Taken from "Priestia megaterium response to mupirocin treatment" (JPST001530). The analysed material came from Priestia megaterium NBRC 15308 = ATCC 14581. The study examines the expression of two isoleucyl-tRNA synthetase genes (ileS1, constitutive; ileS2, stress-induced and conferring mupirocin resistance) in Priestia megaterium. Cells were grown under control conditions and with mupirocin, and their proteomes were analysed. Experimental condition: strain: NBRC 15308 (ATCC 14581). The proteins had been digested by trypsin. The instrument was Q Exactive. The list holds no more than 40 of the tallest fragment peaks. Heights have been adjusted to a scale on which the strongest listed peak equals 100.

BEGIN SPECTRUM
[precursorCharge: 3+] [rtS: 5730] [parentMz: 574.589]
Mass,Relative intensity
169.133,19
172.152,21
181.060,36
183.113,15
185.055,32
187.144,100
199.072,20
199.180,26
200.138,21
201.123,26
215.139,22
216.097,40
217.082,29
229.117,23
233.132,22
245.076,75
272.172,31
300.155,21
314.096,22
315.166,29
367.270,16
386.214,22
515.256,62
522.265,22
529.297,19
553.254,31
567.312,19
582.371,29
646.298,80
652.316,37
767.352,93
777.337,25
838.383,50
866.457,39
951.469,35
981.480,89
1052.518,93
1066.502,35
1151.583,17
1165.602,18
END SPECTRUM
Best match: LLEEAMEEMMENPR
Confidence: 90%
Not ruled out: none
Chemical formula: C70H116N18O26S3; Calculated mass: 1720.7470 Da; Share of listed intensity explained: 17%; Organism: Priestia megaterium
Annotation: 199.180: a2 | 272.172: y2 | 386.214: y3 | 515.256: y4 | 646.298: y5 | 777.337: y6